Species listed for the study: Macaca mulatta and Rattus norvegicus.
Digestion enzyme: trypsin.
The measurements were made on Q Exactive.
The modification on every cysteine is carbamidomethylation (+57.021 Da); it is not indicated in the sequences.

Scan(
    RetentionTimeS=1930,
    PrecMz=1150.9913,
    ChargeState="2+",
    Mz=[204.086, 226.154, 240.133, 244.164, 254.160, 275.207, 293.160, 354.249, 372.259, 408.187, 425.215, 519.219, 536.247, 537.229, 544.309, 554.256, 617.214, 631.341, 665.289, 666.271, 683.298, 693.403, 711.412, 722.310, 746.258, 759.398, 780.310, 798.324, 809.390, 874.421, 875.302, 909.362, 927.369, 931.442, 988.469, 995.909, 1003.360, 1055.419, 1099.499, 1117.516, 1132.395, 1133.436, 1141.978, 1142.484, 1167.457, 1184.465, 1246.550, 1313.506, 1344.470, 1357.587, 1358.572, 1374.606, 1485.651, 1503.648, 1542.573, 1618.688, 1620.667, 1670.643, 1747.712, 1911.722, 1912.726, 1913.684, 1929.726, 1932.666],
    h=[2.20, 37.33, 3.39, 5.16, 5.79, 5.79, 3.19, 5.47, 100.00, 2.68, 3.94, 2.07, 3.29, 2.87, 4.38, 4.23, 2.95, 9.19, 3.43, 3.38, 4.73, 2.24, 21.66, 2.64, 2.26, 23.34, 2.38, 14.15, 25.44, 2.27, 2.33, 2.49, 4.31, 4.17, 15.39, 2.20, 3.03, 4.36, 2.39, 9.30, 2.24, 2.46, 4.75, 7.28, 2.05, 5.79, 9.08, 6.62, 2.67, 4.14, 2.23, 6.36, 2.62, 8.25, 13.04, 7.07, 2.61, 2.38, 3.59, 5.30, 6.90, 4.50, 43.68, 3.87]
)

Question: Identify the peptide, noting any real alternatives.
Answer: [Gln->pyro-Glu]-QKANEEDEQEEGGDGASGDPKK
Estimated confidence: 0.99
Competing matches: none close

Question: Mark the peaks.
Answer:
int. PK 226.15
b2 240.13
y2 275.21
b3-H2O 293.16
y3-H2O 354.25
y3 372.26
b4-NH3 408.19
b4 425.22
b5-H2O 536.25
b5-NH3 537.23
y5 544.31
b5 554.26
y6 631.34
b6-H2O 665.29
b6-NH3 666.27
b6 683.30
y8 759.40
b7-H2O 780.31
b7 798.32
y9 874.42
b8-H2O 909.36
b8 927.37
y10 931.44
y11 988.47
y19++ 995.91
b9 1055.42
y12-H2O 1099.50
y12 1117.52
prec-H2O++ 1141.98
prec-NH3++ 1142.48
b10-NH3 1167.46
b10 1184.47
y13 1246.55
b11 1313.51
y14-NH3 1357.59
y14 1374.61
y15-H2O 1485.65
y15 1503.65
b14 1542.57
y16 1618.69
b16 1670.64
y17 1747.71
b19-H2O 1911.72
b19-H2O isotope 1912.73
b19 1929.73

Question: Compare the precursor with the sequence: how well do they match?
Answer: Compared with the calculated m/z (1150.9911), the error amounts to +0.2 ppm.

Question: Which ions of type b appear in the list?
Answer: b2, b4, b5, b6, b7, b8, b9, b10, b11, b14, b16 and b19.

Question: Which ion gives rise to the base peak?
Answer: Ion: y3. m/z: 372.259. Corresponds to the last 3 residues (PKK), charge 1+.